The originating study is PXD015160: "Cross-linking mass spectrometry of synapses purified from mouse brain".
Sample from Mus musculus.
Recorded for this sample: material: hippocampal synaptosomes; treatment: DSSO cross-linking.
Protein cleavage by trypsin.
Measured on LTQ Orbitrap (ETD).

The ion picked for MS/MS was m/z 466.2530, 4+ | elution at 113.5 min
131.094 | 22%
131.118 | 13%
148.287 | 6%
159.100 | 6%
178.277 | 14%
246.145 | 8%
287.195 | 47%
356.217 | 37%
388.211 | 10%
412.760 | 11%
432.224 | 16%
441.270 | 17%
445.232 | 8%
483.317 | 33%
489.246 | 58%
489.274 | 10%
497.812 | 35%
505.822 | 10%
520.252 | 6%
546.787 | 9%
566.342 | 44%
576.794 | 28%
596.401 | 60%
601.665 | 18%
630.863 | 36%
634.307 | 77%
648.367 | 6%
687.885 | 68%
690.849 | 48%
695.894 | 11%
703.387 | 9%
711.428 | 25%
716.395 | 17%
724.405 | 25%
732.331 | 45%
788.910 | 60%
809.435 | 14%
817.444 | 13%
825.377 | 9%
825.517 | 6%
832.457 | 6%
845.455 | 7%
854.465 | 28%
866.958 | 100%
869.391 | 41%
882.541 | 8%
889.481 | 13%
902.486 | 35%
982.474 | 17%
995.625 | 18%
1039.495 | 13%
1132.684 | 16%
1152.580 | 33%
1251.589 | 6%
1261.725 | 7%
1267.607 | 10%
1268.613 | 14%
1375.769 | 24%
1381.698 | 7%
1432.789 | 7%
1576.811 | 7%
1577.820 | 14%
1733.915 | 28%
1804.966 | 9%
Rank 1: LDWGNEHLGLDLVPRK 99%
Modified residues: none
Chemical formula: C84H132N24O24
Theoretical neutral mass: 1860.9846 Da
Precursor error: -0.9 ppm
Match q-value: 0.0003
Fragment annotation:
866.96: c15++
634.31: c11++
687.89: z12++
596.40: z5
788.91: c14++
489.25: c4
690.85: c12++
287.20: z2
732.33: c6
566.34: z10++
869.39: c7
356.22: z6++
630.86: z11++
497.81: z9++
1152.58: c10
483.32: z4
576.79: c10++
711.43: z6
1375.77: z12+H
131.09: z1
995.63: z9+H
716.40: z13++
982.47: c8
441.27: z8++
432.22: c3
1132.68: z10+H
809.44: z14++
1268.61: c11 isotope
131.12: c1
1039.50: c9
412.76: z7++
1267.61: c11
246.15: c2
882.54: z8+H
1432.79: z13+H
1576.81: c14
1261.73: z11+H
520.25: c9++
825.52: z7+H